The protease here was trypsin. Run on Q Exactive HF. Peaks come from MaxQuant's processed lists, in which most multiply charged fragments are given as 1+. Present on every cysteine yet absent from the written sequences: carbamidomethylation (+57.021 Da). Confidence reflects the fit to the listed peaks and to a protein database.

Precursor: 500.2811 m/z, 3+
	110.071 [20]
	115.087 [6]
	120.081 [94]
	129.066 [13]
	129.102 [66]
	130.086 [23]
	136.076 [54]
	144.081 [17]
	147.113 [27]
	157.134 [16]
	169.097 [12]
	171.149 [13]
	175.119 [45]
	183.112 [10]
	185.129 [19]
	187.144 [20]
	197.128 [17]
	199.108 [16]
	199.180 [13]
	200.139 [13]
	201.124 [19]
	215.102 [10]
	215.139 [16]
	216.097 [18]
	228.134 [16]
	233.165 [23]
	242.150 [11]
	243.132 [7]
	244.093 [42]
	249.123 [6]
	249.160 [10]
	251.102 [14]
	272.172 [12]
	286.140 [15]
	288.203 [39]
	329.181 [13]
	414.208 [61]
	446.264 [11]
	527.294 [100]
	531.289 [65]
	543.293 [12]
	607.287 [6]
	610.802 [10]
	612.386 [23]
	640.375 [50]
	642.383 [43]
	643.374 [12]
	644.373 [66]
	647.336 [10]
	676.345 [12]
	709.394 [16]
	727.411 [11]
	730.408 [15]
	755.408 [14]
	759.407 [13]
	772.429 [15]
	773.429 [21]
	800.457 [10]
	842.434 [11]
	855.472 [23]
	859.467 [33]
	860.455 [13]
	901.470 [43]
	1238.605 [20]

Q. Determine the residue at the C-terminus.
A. Arginine, symbol R.

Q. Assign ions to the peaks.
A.
175.12: y1+
288.20: y2+
531.29: y4+
644.37: y5+
772.43: y6+
859.47: y7+
414.21: b3+
527.29: b4+
640.38: b5+
727.41: b6+
855.47: b7+
755.41: y6-NH3+
842.43: y7-NH3+
709.39: b6-H2O+
612.39: a5+
329.18: int. ISQ

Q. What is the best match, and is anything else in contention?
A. RQELISQLNEIR - 99%

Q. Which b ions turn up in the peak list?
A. b3, b4, b5, b6 and b7.

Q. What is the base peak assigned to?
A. At m/z 527.294: b4+, corresponding to the first 4 residues (RQEL), charge 1+.

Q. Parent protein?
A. Nuclear segregation protein (SMACR_01685, A0A8S9A1Y0), residues 68 to 79.